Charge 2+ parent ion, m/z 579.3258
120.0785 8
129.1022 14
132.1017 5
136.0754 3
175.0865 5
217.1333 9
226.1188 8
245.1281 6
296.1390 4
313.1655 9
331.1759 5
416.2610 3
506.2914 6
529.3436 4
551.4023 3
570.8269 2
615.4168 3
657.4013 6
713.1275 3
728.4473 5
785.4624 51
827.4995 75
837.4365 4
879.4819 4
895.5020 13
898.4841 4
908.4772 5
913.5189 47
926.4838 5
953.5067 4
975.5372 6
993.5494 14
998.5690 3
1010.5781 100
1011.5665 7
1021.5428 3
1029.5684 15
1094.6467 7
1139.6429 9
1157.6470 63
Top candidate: FPQGAQLRGAL - 0.99
Mods: none
Monoisotopic mass: 1156.6353 Da
Precursor mass error: +1.5 ppm
Explained intensity: 60%
Neutral mass: 1156.637 Da
Order taken from the database: G9-A10
Peak assignments: {"120.0785": "imm. F", "132.1017": "y1", "217.1333": "a2", "226.1188": "internal PQ", "245.1281": "b2", "416.2610": "y4", "529.3436": "y5", "657.4013": "y6", "728.4473": "y7", "785.4624": "y8", "898.4841": "b8", "913.5189": "y9", "993.5494": "y10-NH3", "1010.5781": "y10", "1157.6470": "precursor"}

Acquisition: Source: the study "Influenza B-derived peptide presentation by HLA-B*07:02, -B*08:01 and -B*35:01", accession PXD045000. The sample comes from Homo sapiens. Sample conditions: strain: C1R.B*07:02; material: B-lymphoblastoid cells; genotype: transfected with HLA-B*07:02; treatment: uninfected; extract: HLA class I peptides immunopurified with W6/32 antibody; fraction: pool 8. No enzymatic digestion preceded the measurement of these peptides. The spectra were recorded on Q Exactive.